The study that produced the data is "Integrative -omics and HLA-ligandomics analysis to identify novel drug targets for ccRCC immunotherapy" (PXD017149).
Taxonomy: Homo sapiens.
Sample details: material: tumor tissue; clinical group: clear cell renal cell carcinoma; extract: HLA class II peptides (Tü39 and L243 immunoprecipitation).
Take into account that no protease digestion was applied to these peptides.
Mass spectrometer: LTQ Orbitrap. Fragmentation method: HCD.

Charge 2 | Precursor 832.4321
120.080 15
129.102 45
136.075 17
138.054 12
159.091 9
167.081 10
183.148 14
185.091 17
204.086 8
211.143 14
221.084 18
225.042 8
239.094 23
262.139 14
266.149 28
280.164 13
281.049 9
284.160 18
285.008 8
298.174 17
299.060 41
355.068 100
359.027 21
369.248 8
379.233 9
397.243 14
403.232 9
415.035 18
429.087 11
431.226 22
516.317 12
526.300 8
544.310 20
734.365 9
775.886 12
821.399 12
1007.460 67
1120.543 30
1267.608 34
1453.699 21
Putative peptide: IPSVFIGESSANSLKD, confident, 99%
PTMs: none; Formula: C73H118N18O26; From protein: E3 ubiquitin-protein ligase RNF13 (RNF13, O43567); Protein's organism: Homo sapiens
Ion assignments:
imm(F) 120.080
int(PS-H2O) 167.081
a2 183.148
int(PS) 185.091
b2 211.143
y2 262.139
int(PSV-H2O) 266.149
b3-H2O 280.164
int(PSV) 284.160
b3 298.174
a4 369.248
b4-H2O 379.233
b4 397.243
int(PSVF) 431.226
a5 516.317
b5-H2O 526.300
b5 544.310
y7 734.365
y15++ 775.886
y8 821.399
y10 1007.460
y11 1120.543
y12 1267.608
y14 1453.699